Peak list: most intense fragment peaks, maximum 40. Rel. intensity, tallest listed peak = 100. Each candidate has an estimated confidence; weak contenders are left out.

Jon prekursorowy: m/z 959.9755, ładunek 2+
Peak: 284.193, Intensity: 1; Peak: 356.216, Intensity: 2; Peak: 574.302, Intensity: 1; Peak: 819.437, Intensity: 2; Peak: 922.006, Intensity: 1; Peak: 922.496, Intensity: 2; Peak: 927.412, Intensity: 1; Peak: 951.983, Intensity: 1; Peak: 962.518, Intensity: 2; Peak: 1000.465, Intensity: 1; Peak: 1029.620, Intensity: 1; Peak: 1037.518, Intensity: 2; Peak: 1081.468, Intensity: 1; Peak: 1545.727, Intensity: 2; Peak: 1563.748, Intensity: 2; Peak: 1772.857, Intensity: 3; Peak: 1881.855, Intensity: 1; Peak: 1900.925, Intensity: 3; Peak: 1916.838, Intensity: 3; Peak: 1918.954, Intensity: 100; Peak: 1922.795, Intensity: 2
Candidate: LLEQGQVDDRDEFNLK (prob. 0.60); else other (prob. 0.40)
Neutral mass: 1917.936 Da
Peaks accounted for: 356.216 is b(3), 1545.727 is b(13), 1563.748 is y(13), 1772.857 is b(15), 1918.954 is p

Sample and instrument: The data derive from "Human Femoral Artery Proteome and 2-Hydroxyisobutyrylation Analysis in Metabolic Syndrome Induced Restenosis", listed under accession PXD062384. The sample was taken from Homo sapiens. The protein sample was treated with trypsin for digestion. Source instrument: timsTOF Pro. Processing: isotope clusters collapsed and converted to charge 1; other peaks left as measured.